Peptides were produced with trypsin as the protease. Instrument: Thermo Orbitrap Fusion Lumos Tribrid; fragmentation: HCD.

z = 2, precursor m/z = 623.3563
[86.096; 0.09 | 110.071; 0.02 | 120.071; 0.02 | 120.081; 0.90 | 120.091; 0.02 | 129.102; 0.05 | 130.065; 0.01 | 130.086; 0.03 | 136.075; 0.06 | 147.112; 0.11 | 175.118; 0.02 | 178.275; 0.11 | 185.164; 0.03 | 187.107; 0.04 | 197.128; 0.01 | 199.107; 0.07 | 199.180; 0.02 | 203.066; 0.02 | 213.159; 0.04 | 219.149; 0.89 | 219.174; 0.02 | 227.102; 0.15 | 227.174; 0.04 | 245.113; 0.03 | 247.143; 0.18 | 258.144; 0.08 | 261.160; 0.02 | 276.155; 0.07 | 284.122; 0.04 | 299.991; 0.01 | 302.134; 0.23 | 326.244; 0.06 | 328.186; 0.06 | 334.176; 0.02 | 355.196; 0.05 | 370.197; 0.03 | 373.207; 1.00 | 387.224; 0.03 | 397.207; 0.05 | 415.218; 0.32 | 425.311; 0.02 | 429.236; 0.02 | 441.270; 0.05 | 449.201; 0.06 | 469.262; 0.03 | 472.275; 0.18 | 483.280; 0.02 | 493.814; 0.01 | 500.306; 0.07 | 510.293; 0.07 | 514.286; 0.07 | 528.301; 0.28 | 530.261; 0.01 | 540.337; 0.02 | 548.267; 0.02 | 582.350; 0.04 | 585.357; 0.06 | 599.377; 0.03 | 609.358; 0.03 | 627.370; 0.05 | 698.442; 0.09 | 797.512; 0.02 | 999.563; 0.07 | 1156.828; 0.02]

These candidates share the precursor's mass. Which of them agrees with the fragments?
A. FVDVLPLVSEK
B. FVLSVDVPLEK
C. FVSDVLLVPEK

C
A count of matched b and y ions gives 4 for A, 5 for B and 12 for C.

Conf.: 99%
Matched peaks: 373.207 -> y3, 120.081 -> Imm-F, 219.149 -> a2, 415.218 -> int. SDVL, 302.134 -> int. VSD, 247.143 -> b2, 472.275 -> y4, 227.102 -> int. PE, 147.112 -> y1, 698.442 -> y6, 86.096 -> Imm-L/I, 258.144 -> y2-18, 999.563 -> y9, 199.107 -> int. PE-28, 276.155 -> y2, 326.244 -> int. VLL, 328.186 -> int. DVL, 585.357 -> y5, 449.201 -> b4, 129.102 -> y1-18, 355.196 -> y3-18, 441.270 -> int. DVLL, 227.174 -> int. LL, 213.159 -> int. VL, 284.122 -> int. VSD-18, 187.107 -> int. VS, 130.086 -> y1-17, 185.164 -> int. VL-28, 334.176 -> b3, 199.180 -> int. LL-28, 203.066 -> int. SD, 797.512 -> y7, 548.267 -> b5, 425.311 -> int. VLLV, 197.128 -> int. VP, 530.261 -> b5-18